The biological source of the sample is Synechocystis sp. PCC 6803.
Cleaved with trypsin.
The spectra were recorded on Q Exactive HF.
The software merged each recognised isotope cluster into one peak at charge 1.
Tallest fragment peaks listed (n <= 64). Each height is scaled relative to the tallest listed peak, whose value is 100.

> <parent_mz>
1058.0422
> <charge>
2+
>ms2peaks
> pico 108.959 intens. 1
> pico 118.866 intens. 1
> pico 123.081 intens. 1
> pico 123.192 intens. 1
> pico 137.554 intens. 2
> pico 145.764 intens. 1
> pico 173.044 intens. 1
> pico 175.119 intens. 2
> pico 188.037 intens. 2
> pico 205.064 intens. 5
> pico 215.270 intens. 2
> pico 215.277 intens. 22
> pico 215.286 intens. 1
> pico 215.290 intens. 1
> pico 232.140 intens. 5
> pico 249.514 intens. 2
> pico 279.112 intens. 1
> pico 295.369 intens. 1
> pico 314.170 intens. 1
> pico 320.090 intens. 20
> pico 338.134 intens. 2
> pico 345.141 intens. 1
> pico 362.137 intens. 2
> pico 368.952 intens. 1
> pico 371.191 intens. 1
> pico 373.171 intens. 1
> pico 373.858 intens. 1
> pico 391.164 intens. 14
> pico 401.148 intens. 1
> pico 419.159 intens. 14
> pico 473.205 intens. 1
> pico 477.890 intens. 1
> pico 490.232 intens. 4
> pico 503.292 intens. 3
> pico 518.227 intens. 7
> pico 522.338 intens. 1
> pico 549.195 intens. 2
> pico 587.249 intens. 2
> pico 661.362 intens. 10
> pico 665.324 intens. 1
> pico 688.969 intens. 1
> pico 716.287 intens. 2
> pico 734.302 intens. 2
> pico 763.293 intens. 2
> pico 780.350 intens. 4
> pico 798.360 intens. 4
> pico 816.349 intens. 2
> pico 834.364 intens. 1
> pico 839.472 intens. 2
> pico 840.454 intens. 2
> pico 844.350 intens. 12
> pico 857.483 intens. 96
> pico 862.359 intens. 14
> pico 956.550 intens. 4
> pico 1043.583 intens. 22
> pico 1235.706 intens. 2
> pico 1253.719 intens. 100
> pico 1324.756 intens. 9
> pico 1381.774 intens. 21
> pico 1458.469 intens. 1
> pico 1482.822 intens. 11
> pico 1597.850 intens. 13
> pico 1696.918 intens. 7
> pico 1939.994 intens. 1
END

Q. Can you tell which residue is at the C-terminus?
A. Arginine (R)

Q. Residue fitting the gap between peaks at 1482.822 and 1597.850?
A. The spacing of 115.028 matches aspartate (D), whose residue mass is 115.027.

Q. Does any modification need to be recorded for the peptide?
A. Yes, this peptide has oxidation on M2.

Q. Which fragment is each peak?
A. 175.119: y1, 205.064: b2, 232.140: y2, 314.170: DVV internal, 320.090: b3, 345.141: DTGA internal, 362.137: M[+15.9949]DV internal, 373.171: VDTG internal, 391.164: a4, 401.148: b4-H2O, 419.159: b4, 490.232: a5, 503.292: y5, 518.227: b5, 661.362: y7, 716.287: b7-H2O, 734.302: b7, 798.360: b9-CH4SO, 834.364: a9, 839.472: y9-H2O, 840.454: y9-NH3, 844.350: b9-H2O, 857.483: y9, 862.359: b9, 956.550: y10, 1043.583: y11, 1235.706: y13-H2O, 1253.719: y13, 1324.756: y14, 1381.774: y15, 1482.822: y16, 1597.850: y17, 1696.918: y18

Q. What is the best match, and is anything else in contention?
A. GM[+15.9949]DVVDTGAPISVPVGTGTLGR
Estimated probability: 99%